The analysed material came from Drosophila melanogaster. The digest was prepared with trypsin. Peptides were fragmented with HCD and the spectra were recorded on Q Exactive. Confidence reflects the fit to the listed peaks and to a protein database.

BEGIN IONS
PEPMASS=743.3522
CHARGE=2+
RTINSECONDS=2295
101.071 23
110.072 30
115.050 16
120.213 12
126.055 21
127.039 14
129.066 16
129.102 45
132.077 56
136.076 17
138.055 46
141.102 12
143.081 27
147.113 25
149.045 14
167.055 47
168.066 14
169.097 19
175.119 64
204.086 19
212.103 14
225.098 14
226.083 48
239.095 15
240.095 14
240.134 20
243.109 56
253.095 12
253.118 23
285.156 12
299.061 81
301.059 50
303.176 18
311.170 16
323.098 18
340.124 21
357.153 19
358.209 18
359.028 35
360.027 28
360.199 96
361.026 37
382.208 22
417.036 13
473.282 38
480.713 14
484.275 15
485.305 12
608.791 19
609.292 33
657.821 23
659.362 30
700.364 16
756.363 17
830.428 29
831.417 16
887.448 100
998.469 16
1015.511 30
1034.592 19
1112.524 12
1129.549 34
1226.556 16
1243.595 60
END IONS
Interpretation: NQNNQGGNWLGQR
Probability: 99%
Alternative assignments: nothing close
Protein's organism: Drosophila melanogaster; Observed mass: 1484.690 Da
Peaks accounted for: {"101.071": "immonium Q", "175.119": "y1", "225.098": "b2-18", "226.083": "b2-17", "243.109": "b2", "303.176": "y2", "340.124": "b3-17", "357.153": "b3", "360.199": "y3", "473.282": "y4", "659.362": "y5", "830.428": "y7", "887.448": "y8", "1015.511": "y9", "1112.524": "y10-17", "1129.549": "y10", "1226.556": "y11-17", "1243.595": "y11"}